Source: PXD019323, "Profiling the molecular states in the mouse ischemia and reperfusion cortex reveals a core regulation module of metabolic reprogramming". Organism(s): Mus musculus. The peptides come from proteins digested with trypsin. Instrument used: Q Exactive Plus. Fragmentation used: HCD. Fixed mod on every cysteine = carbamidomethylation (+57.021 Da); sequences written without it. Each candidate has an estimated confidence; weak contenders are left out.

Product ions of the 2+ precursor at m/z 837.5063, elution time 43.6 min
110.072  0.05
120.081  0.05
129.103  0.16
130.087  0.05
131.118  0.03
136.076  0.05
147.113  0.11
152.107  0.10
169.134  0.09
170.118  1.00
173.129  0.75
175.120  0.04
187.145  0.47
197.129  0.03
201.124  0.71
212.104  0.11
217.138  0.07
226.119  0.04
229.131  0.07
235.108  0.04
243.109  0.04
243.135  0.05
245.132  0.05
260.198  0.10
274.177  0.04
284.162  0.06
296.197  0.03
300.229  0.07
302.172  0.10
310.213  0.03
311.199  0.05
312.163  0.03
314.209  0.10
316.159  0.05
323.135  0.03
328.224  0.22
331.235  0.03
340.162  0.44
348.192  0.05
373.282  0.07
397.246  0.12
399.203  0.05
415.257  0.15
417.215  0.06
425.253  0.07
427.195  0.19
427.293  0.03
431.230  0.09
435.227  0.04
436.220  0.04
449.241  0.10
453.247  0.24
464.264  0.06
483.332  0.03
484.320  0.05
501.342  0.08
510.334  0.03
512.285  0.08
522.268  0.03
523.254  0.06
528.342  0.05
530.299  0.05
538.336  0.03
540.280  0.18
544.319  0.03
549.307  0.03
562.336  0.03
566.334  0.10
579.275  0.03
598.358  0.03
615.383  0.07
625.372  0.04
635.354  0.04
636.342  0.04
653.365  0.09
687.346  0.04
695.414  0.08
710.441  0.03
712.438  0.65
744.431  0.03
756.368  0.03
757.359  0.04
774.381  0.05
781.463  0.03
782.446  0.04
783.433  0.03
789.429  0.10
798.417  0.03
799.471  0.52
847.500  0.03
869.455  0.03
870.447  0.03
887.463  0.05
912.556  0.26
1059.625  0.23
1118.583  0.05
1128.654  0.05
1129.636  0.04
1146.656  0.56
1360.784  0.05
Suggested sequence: TVLK[hydroxyisobutyryl]SFLSPNQILK
Confidence: 90%
PTMs: hydroxyisobutyrylation on K4
Molecular formula: C78H132N18O22
Theoretical neutral mass: 1672.9764 Da
Bonds covered: 10 of 13
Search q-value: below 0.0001
Protein's organism: Mus musculus
Order not fixed by the main ion series: T1-V2, S5-F6, P9-N10
Ions assigned:
ion	m/z
imm(F)	120.081
y1-H2O	129.103
y1-NH3	130.087
y1	147.113
a2	173.129
b2	201.124
PN internal	212.104
SF internal	235.108
NQ internal	243.109
y2	260.198
K[hydroxyisobutyryl]S-CO internal	274.177
K[hydroxyisobutyryl]S-H2O internal	284.162
b3-H2O	296.197
LK[hydroxyisobutyryl]-CO internal	300.229
K[hydroxyisobutyryl]S internal	302.172
b3	314.209
LK[hydroxyisobutyryl] internal	328.224
PNQ internal	340.162
SFL internal	348.192
y3	373.282
LK[hydroxyisobutyryl]S-H2O internal	397.246
LK[hydroxyisobutyryl]S internal	415.257
SPNQ internal	427.195
VLK[hydroxyisobutyryl] internal	427.293
K[hydroxyisobutyryl]SF-H2O internal	431.230
SFLS internal	435.227
K[hydroxyisobutyryl]SF internal	449.241
PNQI internal	453.247
y4-H2O	483.332
y4-NH3	484.320
y4	501.342
b4-H2O	510.334
b4	528.342
PNQIL internal	566.334
y5-NH3	598.358
y6-NH3	695.414
y6	712.438
b6-H2O	744.431
y7-H2O	781.463
y7-NH3	782.446
y7	799.471
y8	912.556
y10-H2O	1128.654
y10-NH3	1129.636
y10	1146.656
y11	1360.784